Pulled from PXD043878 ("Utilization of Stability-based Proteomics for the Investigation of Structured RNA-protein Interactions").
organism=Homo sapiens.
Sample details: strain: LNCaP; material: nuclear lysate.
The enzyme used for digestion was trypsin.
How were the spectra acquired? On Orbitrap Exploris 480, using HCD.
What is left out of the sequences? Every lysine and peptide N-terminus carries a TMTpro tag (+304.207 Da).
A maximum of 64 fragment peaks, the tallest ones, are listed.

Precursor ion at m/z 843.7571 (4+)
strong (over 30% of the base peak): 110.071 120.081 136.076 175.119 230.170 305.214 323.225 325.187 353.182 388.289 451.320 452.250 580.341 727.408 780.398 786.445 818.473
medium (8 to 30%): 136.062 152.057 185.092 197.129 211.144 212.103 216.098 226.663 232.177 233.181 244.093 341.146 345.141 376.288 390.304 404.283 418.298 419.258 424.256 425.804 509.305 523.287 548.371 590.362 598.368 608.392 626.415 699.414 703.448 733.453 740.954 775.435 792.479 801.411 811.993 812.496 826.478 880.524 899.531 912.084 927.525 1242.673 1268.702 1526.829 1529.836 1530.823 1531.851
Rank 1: KLLSKEPNPPIDEVISTPGVVAR [probable, 85%]
Elemental formula: C134[13C]21H262N32[15N]6O43
Calculated mass: 3371.0010 Da
Bonds covered: 8 of 22
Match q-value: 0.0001
Taxon: Homo sapiens
Residues the ladder does not order: K1-L2, L3-N8, P9-I11, D12-V14, P18-A22
Peak labels: [(175.119, "y(1)"), (305.214, "whole tag"), (425.804, "b(2)^2"), (598.368, "y(6)"), (608.392, "b(8)^3"), (699.414, "y(7)"), (775.435, "y(15)^2"), (786.445, "y(8)"), (899.531, "y(9)"), (912.084, "b(8)^2"), (1242.673, "y(12)"), (1531.851, "y(15)-H2O")]